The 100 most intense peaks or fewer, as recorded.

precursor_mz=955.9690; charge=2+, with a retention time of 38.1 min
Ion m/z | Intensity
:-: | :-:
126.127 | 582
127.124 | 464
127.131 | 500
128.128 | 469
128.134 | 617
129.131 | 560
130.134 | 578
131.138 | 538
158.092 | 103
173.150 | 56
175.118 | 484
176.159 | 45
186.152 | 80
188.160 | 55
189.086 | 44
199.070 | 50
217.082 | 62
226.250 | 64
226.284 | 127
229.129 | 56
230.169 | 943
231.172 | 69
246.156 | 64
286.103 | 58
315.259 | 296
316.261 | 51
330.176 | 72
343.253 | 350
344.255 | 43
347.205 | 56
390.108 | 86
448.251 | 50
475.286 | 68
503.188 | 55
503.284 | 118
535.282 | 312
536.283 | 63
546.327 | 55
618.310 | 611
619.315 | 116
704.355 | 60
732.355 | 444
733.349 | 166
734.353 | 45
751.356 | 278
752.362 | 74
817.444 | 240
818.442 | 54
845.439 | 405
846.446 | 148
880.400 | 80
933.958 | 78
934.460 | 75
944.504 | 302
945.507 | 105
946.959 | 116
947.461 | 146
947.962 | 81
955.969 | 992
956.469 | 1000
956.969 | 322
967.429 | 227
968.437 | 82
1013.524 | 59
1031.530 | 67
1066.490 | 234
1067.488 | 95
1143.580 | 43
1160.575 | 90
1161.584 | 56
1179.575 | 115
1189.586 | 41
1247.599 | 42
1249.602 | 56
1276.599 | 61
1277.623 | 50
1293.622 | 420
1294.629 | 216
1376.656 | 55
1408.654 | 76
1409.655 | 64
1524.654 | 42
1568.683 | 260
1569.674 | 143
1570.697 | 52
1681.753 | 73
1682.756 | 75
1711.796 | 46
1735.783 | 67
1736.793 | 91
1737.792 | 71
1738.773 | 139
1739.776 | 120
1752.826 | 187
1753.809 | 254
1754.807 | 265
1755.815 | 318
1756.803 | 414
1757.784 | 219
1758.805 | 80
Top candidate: [TMT6plex]-LC[Carbamidomethyl]DNIVSESESTTAR
Certainty: very high
PTMs: a TMT 6/10/11-plex tag on the N-terminus and carbamidomethylation on C2; Chemical formula: C74[13C]4H132N21[15N]O31S; Calculated mass: 1909.9254 Da; Intensity explained: 83%; Cleavages seen: 14 of 14; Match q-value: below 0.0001; Protein: A-kinase anchor protein 13 (AKAP13, Q12802); Taxon: Homo sapiens; Neutral mass: 1909.923 Da; Order not fixed by the main ion series: none
Marked peaks: 126.127 -> tag reporter, 127.124 -> tag reporter, 127.131 -> tag reporter, 128.128 -> tag reporter, 128.134 -> tag reporter, 129.131 -> tag reporter, 130.134 -> tag reporter, 131.138 -> tag reporter, 158.092 -> y1-NH3, 175.118 -> y1, 189.086 -> ST internal, 199.070 -> SE-H2O internal, 217.082 -> SE internal, 229.129 -> y2-NH3, 230.169 -> tag ion, 231.172 -> tag ion M+1, 246.156 -> y2, 315.259 -> a1, 316.261 -> a1 M+1, 330.176 -> y3-NH3, 343.253 -> b1, 344.255 -> b1 M+1, 347.205 -> y3, 390.108 -> C[Carbamidomethyl]DN internal, 448.251 -> y4, 475.286 -> a2, 503.188 -> C[Carbamidomethyl]DNI internal, 503.284 -> b2, 535.282 -> y5, 536.283 -> y5 M+1, 618.310 -> b3, 619.315 -> b3 M+1, 704.355 -> a4, 732.355 -> b4, 733.349 -> y7-H2O, 734.353 -> y7-H2O M+1, 751.356 -> y7, 752.362 -> y7 M+1, 817.444 -> a5, 818.442 -> a5 M+1, 845.439 -> b5, 846.446 -> b5 M+1, 880.400 -> y8, 944.504 -> b6, 945.507 -> b6 M+1, 946.959 -> p-H2O++, 947.461 -> p-H2O++ M+1, 947.962 -> p-H2O++ M+2, 955.969 -> p++, 956.469 -> p++ M+1, 956.969 -> p++ M+2, 967.429 -> y9, 968.437 -> y9 M+1, 1013.524 -> b7-H2O, 1031.530 -> b7, 1066.490 -> y10, 1067.488 -> y10 M+1, 1160.575 -> b8, 1161.584 -> b8 M+1, 1179.575 -> y11, 1247.599 -> b9, 1276.599 -> y12-NH3, 1293.622 -> y12, 1294.629 -> y12 M+1, 1376.656 -> b10, 1408.654 -> y13, 1409.655 -> y13 M+1, 1568.683 -> y14, 1569.674 -> y14 M+1, 1736.793 -> b14, 1737.792 -> b14 M+1

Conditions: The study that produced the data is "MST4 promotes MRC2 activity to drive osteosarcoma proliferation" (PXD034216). Sample origin: Homo sapiens. Sample details: strain: SaOS-2; material: osteosarcoma cells; tmt mix: MST4 overexpression and empty vector control, three replicates each. The protease here was trypsin. Fragmentation was carried out by HCD, with Orbitrap Fusion as the instrument.